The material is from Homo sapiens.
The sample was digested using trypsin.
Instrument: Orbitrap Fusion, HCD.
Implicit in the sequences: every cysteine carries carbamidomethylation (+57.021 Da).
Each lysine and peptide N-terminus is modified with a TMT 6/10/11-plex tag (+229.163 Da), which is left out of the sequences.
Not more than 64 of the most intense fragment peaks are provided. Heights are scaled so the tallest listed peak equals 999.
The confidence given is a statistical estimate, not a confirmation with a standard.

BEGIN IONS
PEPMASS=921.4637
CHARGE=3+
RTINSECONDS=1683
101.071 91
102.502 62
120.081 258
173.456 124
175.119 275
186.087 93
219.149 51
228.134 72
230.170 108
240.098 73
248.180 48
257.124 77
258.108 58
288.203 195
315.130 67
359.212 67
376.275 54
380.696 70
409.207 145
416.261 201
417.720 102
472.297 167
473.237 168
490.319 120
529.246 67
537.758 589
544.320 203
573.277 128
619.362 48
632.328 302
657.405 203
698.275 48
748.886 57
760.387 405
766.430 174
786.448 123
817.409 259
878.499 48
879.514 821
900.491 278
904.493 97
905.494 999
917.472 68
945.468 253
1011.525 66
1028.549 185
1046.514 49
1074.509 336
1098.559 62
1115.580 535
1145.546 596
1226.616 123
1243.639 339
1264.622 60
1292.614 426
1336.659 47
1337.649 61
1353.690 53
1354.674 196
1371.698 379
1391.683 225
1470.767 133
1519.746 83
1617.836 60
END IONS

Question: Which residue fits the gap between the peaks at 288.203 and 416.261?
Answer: The gap amounts to 128.058; the matching residue is glutamine (Q) at residue mass 128.059.

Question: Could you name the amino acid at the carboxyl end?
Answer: Arginine, i.e. R.

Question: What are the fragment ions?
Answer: 175.119 -> y1 +R | 288.203 -> y2 +I | 416.261 -> y3 +Q | 544.320 -> y4 +Q | 657.405 -> y5 +L | 786.448 -> y6 +E | 900.491 -> y7 +N | 1028.549 -> y8 +Q | 1115.580 -> y9 +S | 1243.639 -> y10 +Q | 1371.698 -> y11 +Q | 1470.767 -> y12 +V | 1617.836 -> y13 +F | 359.212 -> b1 +E | 472.297 -> b2 +L | 632.328 -> b3 +C | 760.387 -> b4 +Q | 817.409 -> b5 +G | 945.468 -> b6 +Q | 1074.509 -> b7 +E | 1145.546 -> b8 +A | 1292.614 -> b9 +F | 1391.683 -> b10 +V | 1519.746 -> b11 +Q | 1011.525 -> y8-NH3 | 1098.559 -> y9-NH3 | 1226.616 -> y10-NH3 | 1353.690 -> y11-H2O | 1354.674 -> y11-NH3 | 917.472 -> a6 | 1046.514 -> a7 | 1264.622 -> a9 | 186.087 -> internal QG | 228.134 -> internal VQ | 240.098 -> internal QE-H2O | 257.124 -> internal QQ | 258.108 -> internal QE | 315.130 -> internal GQE | 101.071 -> immonium Q | 120.081 -> immonium F | 230.170 -> cleaved tag

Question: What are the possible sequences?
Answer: ELCQGQEAFVQQSQNELQQIR
Est. probability: 99%

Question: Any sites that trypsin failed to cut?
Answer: Zero missed sites.

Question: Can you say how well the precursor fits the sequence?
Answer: Expected m/z 921.4625; deviation +1.3 ppm.

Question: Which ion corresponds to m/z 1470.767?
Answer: m/z 1470.767 represents y12, namely the last 12 residues (VQQSQNELQQIR), charge 1+.

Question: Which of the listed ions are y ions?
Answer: y1, y2, y3, y4, y5, y6, y7, y8, y9, y10, y11, y12 and y13.